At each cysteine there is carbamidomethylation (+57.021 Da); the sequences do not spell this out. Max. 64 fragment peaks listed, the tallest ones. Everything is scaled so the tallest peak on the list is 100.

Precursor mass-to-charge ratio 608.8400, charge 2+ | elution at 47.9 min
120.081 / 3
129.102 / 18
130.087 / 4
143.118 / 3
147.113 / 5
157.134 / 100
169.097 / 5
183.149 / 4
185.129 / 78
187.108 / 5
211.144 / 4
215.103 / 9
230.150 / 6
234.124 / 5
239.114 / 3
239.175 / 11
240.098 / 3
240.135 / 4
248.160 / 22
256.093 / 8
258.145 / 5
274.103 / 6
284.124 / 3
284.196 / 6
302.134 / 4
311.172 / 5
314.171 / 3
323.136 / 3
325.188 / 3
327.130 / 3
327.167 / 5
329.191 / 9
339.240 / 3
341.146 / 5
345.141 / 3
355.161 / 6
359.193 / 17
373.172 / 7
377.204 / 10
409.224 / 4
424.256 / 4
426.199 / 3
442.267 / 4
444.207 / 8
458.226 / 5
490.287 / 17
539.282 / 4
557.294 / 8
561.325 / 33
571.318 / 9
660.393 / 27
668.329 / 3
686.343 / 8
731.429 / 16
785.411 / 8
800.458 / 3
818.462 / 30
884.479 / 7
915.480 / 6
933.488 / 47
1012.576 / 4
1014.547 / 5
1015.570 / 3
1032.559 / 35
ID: ALVDSAVALETK
Certainty: 0.99
Modified residues: none; Elemental formula: C53H93N13O19; Theoretical neutral mass: 1215.6711 Da; Mass error: -4.6 ppm; Intensity explained: 78%; Cleavages seen: 10 of 11; From protein: HAUS augmin-like complex subunit 1 (HAUS1, Q96CS2); Taxon: Homo sapiens; Measured neutral mass: 1215.665 Da
Fragment ions:
129.102: y1-18
130.087: y1-17
147.113: y1
157.134: a2
185.129: b2
187.108: int. VD-28
215.103: int. VD
230.150: y2-18
240.135: int. SAV-18
248.160: y2
256.093: int. DSA-18
258.145: int. SAV
274.103: int. DSA
284.124: int. VDS-18
284.196: b3
302.134: int. VDS
314.171: int. ALE
359.193: y3-18
373.172: int. VDSA
377.204: y3
490.287: y4
539.282: b6-18
557.294: b6
561.325: y5
660.393: y6
731.429: y7
800.458: y8-18
818.462: y8
915.480: y9-18
933.488: y9
1014.547: y10-18
1032.559: y10

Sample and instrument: The sample comes from Homo sapiens. Ions fragmented via HCD.